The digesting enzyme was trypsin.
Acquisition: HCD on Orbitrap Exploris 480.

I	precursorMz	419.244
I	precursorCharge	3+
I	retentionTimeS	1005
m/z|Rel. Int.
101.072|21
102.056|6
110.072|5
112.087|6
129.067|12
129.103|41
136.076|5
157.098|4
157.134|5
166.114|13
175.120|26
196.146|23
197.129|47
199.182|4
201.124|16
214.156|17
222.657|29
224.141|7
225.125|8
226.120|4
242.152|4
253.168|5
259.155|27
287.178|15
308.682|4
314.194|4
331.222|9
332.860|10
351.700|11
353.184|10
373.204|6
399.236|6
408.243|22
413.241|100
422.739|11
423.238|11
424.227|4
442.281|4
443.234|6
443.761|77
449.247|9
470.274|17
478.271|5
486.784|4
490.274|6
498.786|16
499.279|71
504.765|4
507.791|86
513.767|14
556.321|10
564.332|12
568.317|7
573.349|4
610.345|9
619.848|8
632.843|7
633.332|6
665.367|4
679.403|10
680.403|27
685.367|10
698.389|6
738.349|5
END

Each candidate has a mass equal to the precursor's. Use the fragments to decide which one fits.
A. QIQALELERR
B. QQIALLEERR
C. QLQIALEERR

A, which is QIQALELERR. Matched b and y ions by option: 11 for A, 7 for B and 8 for C.

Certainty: confident, 99%
Peak labels: 101.072 (a1), 102.056 (immonium E), 112.087 (immonium R-NH3), 166.114 (y2^2), 175.120 (y1), 214.156 (a2), 224.141 (b2-H2O), 225.125 (b2-NH3), 242.152 (b2), 287.178 (y4^2), 314.194 (y2-NH3), 331.222 (y2), 351.700 (y5^2), 353.184 (b3-NH3), 399.236 (y6-H2O^2), 408.243 (y6^2), 413.241 (precursor-H2O^3), 423.238 (b4-H2O), 443.234 (y3-NH3), 443.761 (y7^2), 498.786 (y8-H2O^2), 499.279 (y8-NH3^2), 507.791 (y8^2), 556.321 (y4-NH3), 564.332 (y9^2), 573.349 (y4), 665.367 (b6-H2O), 685.367 (y5-NH3)